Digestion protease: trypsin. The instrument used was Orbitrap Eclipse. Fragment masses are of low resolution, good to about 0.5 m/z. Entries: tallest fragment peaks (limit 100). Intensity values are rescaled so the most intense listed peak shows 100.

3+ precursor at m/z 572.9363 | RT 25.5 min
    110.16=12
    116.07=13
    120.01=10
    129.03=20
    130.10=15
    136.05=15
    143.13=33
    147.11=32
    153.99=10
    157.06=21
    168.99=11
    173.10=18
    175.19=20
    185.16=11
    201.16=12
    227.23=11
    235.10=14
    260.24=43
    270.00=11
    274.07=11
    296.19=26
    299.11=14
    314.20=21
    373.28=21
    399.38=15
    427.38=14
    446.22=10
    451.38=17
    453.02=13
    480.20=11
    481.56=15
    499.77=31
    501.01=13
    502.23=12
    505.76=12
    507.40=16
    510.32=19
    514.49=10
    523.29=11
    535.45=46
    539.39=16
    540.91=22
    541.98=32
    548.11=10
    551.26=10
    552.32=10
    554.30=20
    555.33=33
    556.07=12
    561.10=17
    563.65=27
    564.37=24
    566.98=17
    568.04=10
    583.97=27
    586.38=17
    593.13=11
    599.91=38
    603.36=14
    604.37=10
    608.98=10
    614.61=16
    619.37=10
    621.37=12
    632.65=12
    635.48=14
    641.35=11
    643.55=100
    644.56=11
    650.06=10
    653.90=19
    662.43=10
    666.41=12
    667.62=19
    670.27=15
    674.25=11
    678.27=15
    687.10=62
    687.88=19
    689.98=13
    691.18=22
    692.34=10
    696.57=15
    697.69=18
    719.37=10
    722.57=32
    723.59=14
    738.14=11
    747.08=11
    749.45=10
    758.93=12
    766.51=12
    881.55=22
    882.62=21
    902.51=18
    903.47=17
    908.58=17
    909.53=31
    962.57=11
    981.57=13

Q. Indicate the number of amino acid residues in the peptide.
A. The peptide has 16 residues.

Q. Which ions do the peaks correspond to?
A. 175.19 = y(1), 260.24 = b(6)^2, 274.07 = b(3), 499.77 = y(8)^2, 535.45 = y(9)^2, 599.91 = y(10)^2, 643.55 = y(11)^2, 687.10 = y(12)^2, 719.37 = b(8), 722.57 = y(13)^2

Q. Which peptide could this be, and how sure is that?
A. EGSASSEAPASWRPER
Estimated probability: 0.99

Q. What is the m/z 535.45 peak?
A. The peak at m/z 535.45 is assigned to y(9)^2, which represents the last 9 residues (APASWRPER), charge 2+.

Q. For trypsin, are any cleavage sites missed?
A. Zero.